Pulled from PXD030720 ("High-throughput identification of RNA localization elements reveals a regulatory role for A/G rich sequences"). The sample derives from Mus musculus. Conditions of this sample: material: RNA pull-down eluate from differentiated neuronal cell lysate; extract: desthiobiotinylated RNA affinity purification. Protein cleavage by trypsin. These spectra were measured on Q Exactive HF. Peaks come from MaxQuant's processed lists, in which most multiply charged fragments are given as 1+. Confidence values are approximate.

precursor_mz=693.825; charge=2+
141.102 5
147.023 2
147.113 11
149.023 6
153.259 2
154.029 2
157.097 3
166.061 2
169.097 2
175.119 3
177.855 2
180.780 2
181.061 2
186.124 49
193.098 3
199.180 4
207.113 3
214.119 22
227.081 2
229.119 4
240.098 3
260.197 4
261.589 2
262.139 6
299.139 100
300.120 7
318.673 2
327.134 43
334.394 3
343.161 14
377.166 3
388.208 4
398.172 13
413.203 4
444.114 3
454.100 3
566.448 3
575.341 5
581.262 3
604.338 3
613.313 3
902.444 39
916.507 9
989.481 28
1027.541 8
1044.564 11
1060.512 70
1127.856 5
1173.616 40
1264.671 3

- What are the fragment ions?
  147.113 = y1, 229.119 = int(DL), 262.139 = y2, 299.139 = a2, 300.120 = int(PSD), 327.134 = b2, 343.161 = int(ASPS), 377.166 = y3, 398.172 = b3, 413.203 = int(PSDL), 902.444 = y8, 989.481 = y9, 1060.512 = y10

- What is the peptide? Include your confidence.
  {"YYASPSDLLDDK": "high, 99%"}

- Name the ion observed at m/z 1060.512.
  The annotation at m/z 1060.512 is y10, which stands for the last 10 residues (ASPSDLLDDK), charge 1+.

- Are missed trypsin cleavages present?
  No missed sites.

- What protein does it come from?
  Mediator of RNA polymerase II transcription subunit 1 (Med1, Q925J9), residues 224 to 235.